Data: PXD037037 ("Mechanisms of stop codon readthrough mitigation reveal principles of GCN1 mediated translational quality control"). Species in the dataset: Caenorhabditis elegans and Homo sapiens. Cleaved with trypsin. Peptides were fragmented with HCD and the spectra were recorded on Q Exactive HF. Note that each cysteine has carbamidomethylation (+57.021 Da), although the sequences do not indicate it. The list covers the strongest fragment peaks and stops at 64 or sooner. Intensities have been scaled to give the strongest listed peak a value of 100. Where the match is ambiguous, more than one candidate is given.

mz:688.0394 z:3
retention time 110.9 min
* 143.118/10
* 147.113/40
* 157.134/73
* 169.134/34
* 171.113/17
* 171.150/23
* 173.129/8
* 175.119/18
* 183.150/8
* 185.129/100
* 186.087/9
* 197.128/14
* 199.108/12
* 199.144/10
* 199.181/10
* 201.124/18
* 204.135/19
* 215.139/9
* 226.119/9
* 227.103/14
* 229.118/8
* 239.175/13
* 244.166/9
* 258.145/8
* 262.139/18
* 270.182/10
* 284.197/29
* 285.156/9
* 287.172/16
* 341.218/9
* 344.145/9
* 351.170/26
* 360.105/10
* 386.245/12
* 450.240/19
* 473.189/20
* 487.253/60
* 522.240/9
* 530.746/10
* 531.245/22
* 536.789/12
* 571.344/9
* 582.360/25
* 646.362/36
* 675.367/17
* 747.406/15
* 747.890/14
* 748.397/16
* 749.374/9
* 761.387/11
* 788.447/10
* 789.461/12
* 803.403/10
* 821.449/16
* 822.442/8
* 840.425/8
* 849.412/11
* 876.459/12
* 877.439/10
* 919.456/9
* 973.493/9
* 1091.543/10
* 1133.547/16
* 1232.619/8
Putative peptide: IAVVANPSHLEAVDPVVM[Oxidation]GK
Chance of being right: 99%
Error: +1.7 ppm
Bonds covered: 10 of 19
Protein: 2-oxoglutarate dehydrogenase, mitochondrial (ogdh-1, O61199)
Position in protein: 372-391
Species: Caenorhabditis elegans
Neutral mass: 2061.096 Da
Peak labels: 147.11 -> y1, 204.14 -> y2, 351.17 -> y3, 450.24 -> y4, 646.36 -> y6, 761.39 -> y7, 747.89 -> y14++, 840.43 -> y16++, 185.13 -> b2, 284.20 -> b3, 287.17 -> y3-CH4SO, 582.36 -> y6-CH4SO, 748.40 -> b15-H2O++, 157.13 -> a2, 270.18 -> internal AVV, 285.16 -> internal VAN, 341.22 -> internal AVVA